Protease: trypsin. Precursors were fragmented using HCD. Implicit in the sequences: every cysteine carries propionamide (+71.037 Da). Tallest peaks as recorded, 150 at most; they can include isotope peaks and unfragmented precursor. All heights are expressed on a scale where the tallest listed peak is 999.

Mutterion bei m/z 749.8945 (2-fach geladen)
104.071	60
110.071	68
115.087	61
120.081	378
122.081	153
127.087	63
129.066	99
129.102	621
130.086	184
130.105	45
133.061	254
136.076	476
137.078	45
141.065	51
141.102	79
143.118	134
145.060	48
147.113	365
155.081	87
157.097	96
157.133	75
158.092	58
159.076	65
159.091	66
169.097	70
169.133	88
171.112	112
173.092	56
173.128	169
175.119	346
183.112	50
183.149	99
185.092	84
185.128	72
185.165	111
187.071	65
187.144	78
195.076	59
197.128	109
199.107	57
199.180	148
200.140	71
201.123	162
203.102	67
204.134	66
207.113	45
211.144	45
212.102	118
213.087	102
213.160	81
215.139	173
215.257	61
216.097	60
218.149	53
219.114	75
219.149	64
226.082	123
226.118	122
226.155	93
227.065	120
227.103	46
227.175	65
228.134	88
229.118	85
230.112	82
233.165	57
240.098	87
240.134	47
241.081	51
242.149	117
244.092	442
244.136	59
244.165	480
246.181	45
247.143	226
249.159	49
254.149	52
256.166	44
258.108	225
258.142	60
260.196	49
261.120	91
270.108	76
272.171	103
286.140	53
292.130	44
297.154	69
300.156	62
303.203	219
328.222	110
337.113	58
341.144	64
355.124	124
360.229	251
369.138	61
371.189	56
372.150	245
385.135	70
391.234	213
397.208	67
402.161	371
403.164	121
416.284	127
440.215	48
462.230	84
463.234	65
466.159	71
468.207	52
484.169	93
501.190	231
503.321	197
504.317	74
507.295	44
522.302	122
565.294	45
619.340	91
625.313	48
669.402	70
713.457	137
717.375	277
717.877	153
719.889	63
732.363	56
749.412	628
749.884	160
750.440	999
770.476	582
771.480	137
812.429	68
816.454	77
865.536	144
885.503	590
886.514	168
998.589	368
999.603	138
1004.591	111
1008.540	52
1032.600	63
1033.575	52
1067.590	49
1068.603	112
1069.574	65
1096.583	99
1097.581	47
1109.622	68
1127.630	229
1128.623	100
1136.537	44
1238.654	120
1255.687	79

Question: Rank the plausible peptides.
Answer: DQQELDGPLSIGVK - 99%

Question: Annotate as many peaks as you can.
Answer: 129.102 = y1-H2O; 885.503 = y9; 770.476 = y8; 244.092 = b2; 998.589 = y10; 147.113 = y1; 372.150 = b3; 501.190 = b4; 1127.630 = y11; 303.203 = y3; 503.321 = y5; 130.086 = y1-NH3; 886.514 = y9 iso1; 771.480 = y8 iso1; 713.457 = y7; 416.284 = y4; 355.124 = b3-NH3; 226.082 = b2-H2O; 1238.654 = y12-NH3; 227.065 = b2-NH3; 484.169 = b4-NH3; 619.340 = y12-H2O 2+; 1255.687 = y12; 270.108 = int DGP; 1109.622 = y11-H2O; 216.097 = a2; 371.189 = int QEL; 286.140 = int LDG; 246.181 = y2; 130.105 = y1-H2O iso1

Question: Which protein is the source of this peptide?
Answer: Uncharacterized protein (PANT1444_LOCUS693, A0A7S0DZ57, Phaeocystis antarctica), residues 58 to 71.

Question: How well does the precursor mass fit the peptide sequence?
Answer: The m/z calculates to 749.8910, so the error is +4.6 ppm.